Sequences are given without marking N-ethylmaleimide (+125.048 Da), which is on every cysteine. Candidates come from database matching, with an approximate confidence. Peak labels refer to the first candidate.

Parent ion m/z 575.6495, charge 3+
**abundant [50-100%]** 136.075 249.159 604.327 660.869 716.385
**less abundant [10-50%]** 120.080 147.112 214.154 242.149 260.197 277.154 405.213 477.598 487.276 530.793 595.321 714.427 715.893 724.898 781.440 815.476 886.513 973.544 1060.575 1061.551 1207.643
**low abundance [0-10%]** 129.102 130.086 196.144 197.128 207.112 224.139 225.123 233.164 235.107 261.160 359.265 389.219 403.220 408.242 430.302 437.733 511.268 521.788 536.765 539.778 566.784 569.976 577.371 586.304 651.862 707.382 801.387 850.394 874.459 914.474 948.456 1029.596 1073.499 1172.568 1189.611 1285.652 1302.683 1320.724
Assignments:
y1	147.11
y2	260.20
y3	359.27
y4	430.30
y5	577.37
y6	714.43
y7	815.48
y7^2	408.24
y8	886.51
y9	973.54
y9^2	487.28
y10	1060.58
y10^2	530.79
y11	1207.64
y11^2	604.33
y12	1320.72
y12^2	660.87
y13^2	724.90
y14^2	781.44
b2	277.15
b3	405.21
y1-H2O	129.10
y1-NH3	130.09
y10-H2O^2	521.79
y11-H2O^2	595.32
y12-H2O^2	651.86
y13-H2O^2	715.89
y13-NH3^2	716.39
a2	249.16
precursor-NH3^3	569.98
int FS-CO	207.11
int LQ-CO	214.15
int IF-CO	233.16
int FS	235.11
int LQ	242.15
int IF	261.16
int QIF	389.22
immonium F	120.08
immonium Y	136.08
Leading candidate: YLQIFSSATHFAVLK
Est. probability: 0.99
Alternative assignments: none
Mods: none; Formula: C83H125N19O21; Monoisotopic mass: 1723.9297 Da; Share of listed intensity explained: 85%; Bond coverage: 14 of 14; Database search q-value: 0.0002; Order not shown by the fragments: none

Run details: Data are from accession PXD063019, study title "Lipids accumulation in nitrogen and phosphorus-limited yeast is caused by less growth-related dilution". The study's record names Yarrowia lipolytica and Rhodotorula toruloides. The sample: strain: IFO0880; material: cells; method: label-free data-dependent acquisition, Orbitrap Fusion Lumos. Protease: trypsin. Frag. method: HCD.